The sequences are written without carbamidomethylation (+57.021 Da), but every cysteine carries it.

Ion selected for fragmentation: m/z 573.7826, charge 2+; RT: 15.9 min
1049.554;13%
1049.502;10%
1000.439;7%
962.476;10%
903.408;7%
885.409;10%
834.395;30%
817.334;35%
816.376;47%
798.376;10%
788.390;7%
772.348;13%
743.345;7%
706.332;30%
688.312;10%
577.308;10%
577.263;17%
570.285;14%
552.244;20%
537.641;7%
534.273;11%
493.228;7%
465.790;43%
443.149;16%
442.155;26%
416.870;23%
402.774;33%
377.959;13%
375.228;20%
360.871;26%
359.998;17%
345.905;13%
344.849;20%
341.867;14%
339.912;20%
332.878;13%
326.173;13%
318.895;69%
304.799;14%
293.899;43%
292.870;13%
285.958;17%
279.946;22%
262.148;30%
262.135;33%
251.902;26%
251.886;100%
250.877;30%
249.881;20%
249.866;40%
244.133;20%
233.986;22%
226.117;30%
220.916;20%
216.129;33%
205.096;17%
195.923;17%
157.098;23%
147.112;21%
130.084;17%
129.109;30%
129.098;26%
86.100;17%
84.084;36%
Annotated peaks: 130.084 y1-NH3 | 147.112 y1 | 157.098 a2 | 244.133 y2-H2O | 262.135 y2 | 375.228 y3 | 570.285 b5 | 577.263 y5 | 688.312 y6-H2O | 706.332 y6 | 772.348 b7 | 816.376 y7-H2O | 817.334 y7-NH3 | 834.395 y7 | 885.409 b8 | 962.476 y8 | 1000.439 b9 | 1049.502 y9
Plausible peptides:
1) PSKQESDLDK (0.99)
Modifications: none
Formula: C47H79N13O20
Monoisotopic mass: 1145.5564 Da
Cleavages seen: 8 of 9
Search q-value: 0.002
Residues whose order the peaks leave open: S6-D7

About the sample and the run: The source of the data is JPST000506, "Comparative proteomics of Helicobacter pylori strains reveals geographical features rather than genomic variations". Recorded for this sample: organism: Helicobacter pylori. Protease for the digest: trypsin.